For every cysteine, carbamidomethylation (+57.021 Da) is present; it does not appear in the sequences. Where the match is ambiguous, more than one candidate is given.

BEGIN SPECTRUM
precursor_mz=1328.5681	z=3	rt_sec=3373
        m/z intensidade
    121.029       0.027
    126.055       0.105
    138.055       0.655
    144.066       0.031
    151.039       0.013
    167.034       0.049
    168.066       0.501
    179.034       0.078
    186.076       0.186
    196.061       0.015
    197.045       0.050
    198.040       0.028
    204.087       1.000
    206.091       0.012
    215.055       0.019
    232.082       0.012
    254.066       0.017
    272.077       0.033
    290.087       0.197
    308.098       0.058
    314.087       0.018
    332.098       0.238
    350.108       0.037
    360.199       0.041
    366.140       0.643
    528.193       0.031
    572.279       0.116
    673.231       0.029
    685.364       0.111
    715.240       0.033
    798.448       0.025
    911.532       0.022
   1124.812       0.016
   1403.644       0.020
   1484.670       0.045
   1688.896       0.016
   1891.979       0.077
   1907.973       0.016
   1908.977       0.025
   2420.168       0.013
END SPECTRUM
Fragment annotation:
360.199 → y3 +QGR
572.279 → y5 +PD
685.364 → y6 +L
798.448 → y7 +I
911.532 → y8 +L
138.055 → HexNAc fragment
144.066 → HexNAc fragment
168.066 → HexNAc-2H2O
186.076 → HexNAc-H2O
204.087 → HexNAc
290.087 → NeuGc-H2O
308.098 → NeuGc
366.140 → HexHexNAc
528.193 → Hex2HexNAc
1688.896 → Y0
1891.979 → Y1
Leading candidate: YTGN[Glycan:HexNAc5Hex6NeuGc1]ASALLILPDQGR (confidence 0.90)
Mods: an N-glycan of composition HexNAc5Hex6NeuGc1 on N4
Formula: C161H263N27O88
Calculated monoisotopic mass: 3982.6935 Da
Error: -2.8 ppm
Matched intensity: 80%
Source protein: Serine protease inhibitor A3K (Serpina3k, P07759)
Protein positions: 267-282
Taxon: Mus musculus
Observed mass: 3982.682 Da

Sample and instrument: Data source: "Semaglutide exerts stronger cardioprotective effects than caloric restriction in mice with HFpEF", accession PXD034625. Species sampled: Mus musculus. Conditions of this sample: material: blood plasma. The protease here was trypsin. Acquired with HCD fragmentation.